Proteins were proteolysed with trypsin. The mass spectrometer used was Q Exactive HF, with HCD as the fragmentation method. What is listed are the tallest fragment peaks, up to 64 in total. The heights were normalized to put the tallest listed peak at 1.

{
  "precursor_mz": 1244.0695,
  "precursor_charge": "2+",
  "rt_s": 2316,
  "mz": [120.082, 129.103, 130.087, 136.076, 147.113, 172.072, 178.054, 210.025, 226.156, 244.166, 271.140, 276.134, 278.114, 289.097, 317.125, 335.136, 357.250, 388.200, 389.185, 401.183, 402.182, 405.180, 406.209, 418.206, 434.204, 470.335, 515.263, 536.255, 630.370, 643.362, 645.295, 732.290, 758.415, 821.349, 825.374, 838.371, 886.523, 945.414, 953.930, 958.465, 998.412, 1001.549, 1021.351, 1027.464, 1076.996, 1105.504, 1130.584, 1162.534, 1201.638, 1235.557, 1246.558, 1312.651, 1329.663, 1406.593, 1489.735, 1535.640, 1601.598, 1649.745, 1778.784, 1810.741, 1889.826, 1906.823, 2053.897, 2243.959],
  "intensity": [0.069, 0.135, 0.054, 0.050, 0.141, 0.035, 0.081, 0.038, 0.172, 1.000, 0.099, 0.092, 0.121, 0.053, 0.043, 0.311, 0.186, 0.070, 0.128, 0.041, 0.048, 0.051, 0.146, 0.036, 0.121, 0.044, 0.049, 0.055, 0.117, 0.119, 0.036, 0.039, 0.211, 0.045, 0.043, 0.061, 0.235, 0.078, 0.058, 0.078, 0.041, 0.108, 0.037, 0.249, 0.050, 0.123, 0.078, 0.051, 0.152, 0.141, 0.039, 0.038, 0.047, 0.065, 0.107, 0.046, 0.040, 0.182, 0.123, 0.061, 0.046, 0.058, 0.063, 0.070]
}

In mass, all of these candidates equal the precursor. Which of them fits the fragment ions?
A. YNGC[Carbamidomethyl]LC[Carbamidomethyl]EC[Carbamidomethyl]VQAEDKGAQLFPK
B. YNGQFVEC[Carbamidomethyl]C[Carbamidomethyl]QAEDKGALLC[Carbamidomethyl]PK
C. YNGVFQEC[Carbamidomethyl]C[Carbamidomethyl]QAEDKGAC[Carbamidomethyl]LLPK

The answer is C. Ion types: b and y; matched: 8 for A, 22 for B and 29 for C.

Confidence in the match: 90%
Peak assignments: 120.082 [imm(F)], 129.103 [y(1)-H2O], 130.087 [y(1)-NH3], 136.076 [imm(Y)], 147.113 [y(1)], 172.072 [int NG], 226.156 [y(2)-H2O], 244.166 [y(2)], 271.140 [int NGV], 276.134 [int FQ], 278.114 [b(2)], 289.097 [int C[Carbamidomethyl]Q], 317.125 [b(3)-H2O], 335.136 [b(3)], 357.250 [y(3)], 402.182 [int GAC[Carbamidomethyl]L], 405.180 [int FQE], 406.209 [a(4)], 418.206 [int NGVF], 434.204 [b(4)], 470.335 [y(4)], 630.370 [y(5)], 758.415 [y(7)], 821.349 [b(7)-NH3], 825.374 [y(14) 2+], 838.371 [b(7)], 886.523 [y(8)], 945.414 [y(16)-NH3 2+], 953.930 [y(16) 2+], 998.412 [b(8)], 1001.549 [y(9)], 1027.464 [y(17) 2+], 1076.996 [y(18) 2+], 1105.504 [y(19) 2+], 1130.584 [y(10)], 1162.534 [y(20) 2+], 1201.638 [y(11)], 1235.557 [prec-NH3 2+], 1312.651 [y(12)-NH3], 1329.663 [y(12)], 1489.735 [y(13)], 1601.598 [b(13)], 1649.745 [y(14)], 1778.784 [y(15)], 1889.826 [y(16)-NH3], 1906.823 [y(16)], 2053.897 [y(17)], 2243.959 [b(19)]